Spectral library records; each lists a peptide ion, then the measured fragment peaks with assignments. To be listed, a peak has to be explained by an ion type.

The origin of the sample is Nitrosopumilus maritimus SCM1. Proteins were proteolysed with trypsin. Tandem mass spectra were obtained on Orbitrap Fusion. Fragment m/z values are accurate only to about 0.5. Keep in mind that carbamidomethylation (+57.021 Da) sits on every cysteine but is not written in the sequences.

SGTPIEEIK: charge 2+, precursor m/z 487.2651
x=714.45; int=100; label=b7
x=728.46; int=84; label=y6
x=364.75; int=61; label=y6++
x=129.15; int=43; label=y1-H2O
x=729.43; int=40; label=y6 M+1
x=147.16; int=38; label=y1
x=585.43; int=36; label=b6
x=260.24; int=30; label=y2
x=631.44; int=28; label=y5
x=246.19; int=28; label=b3
x=518.29; int=24; label=y4
x=696.45; int=24; label=b7-H2O
x=243.20; int=13; label=y2-NH3
x=632.41; int=13; label=y5 M+1
x=478.35; int=13; label=parent-H2O++
x=145.11; int=10; label=b2
x=218.18; int=10; label=a3
x=228.23; int=9; label=b3-H2O
x=519.35; int=9; label=y4 M+1
x=389.28; int=8; label=y3
x=869.45; int=7; label=y8-NH3
Reliability: firm

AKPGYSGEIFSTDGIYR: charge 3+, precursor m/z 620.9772
x=811.47; int=100; label=y7
x=508.34; int=67; label=y4
x=812.50; int=47; label=y7 M+1
x=903.56; int=45; label=b9
x=958.46; int=44; label=y8
x=623.39; int=39; label=y5
x=724.47; int=35; label=y6
x=790.40; int=30; label=b8
x=904.52; int=28; label=b9 M+1
x=509.29; int=27; label=y4 M+1
x=200.15; int=27; label=b2
x=587.32; int=23; label=b6-NH3
x=959.52; int=22; label=y8 M+1
x=725.35; int=21; label=y6 M+1
Reliability: firm

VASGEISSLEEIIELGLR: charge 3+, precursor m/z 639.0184
x=700.52; int=100; label=y6
x=587.40; int=72; label=y5
x=458.34; int=50; label=y4
x=345.26; int=45; label=y3
x=813.56; int=31; label=y7
x=942.62; int=30; label=y8
x=701.50; int=26; label=y6 M+1
x=1102.53; int=23; label=b11
x=588.41; int=22; label=y5 M+1
x=1071.62; int=15; label=y9
x=973.52; int=15; label=b10
x=1103.54; int=15; label=b11 M+1
x=175.12; int=14; label=y1
x=943.62; int=13; label=y8 M+1
x=171.13; int=13; label=b2
x=713.38; int=12; label=b8-H2O
x=557.31; int=11; label=b6
x=459.30; int=11; label=y4 M+1
x=444.24; int=10; label=b5
x=1072.54; int=9; label=y9 M+1
x=1215.57; int=9; label=b12
x=844.44; int=8; label=b9
x=288.29; int=8; label=y2
x=826.48; int=6; label=b9-H2O
x=644.34; int=6; label=b7
x=569.33; int=6; label=y5-H2O
x=1216.66; int=6; label=b12 M+1
x=731.43; int=5; label=b8
x=1271.73; int=5; label=y11
x=714.25; int=5; label=b8-H2O M+1
x=328.25; int=5; label=y3-NH3
x=441.31; int=5; label=y4-NH3
x=626.34; int=5; label=b7-H2O
x=974.45; int=4; label=b10 M+1
x=827.48; int=4; label=b9-H2O M+1
x=845.50; int=4; label=b9 M+1
x=1359.81; int=4; label=y12 M+1
x=1358.83; int=4; label=y12
x=955.48; int=4; label=b10-H2O
x=924.61; int=3; label=y8-H2O
x=426.26; int=3; label=b5-H2O
x=487.27; int=3; label=b10++
x=732.31; int=3; label=b8 M+1
Reliability: firm

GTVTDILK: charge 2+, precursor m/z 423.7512
x=589.45; int=100; label=y5
x=688.47; int=60; label=y6
x=131.04; int=46; label=a2
x=260.24; int=41; label=y2
x=159.11; int=34; label=b2
x=590.38; int=27; label=y5 M+1
x=147.07; int=25; label=y1
x=129.16; int=24; label=y1-H2O
x=689.47; int=22; label=y6 M+1
x=488.36; int=22; label=y4
x=373.31; int=19; label=y3
x=240.16; int=15; label=b3-H2O
x=141.09; int=13; label=b2-H2O
x=414.76; int=9; label=parent-H2O++
x=456.22; int=6; label=b5-H2O
x=569.36; int=6; label=b6-H2O
x=489.36; int=5; label=y4 M+1
x=670.50; int=5; label=y6-H2O
x=242.20; int=5; label=y2-H2O
x=374.37; int=4; label=y3 M+1
x=571.42; int=3; label=y5-H2O
x=341.26; int=3; label=b4-H2O
x=470.31; int=3; label=y4-H2O
x=570.35; int=2; label=b6-H2O M+1
x=258.16; int=2; label=b3
Reliability: firm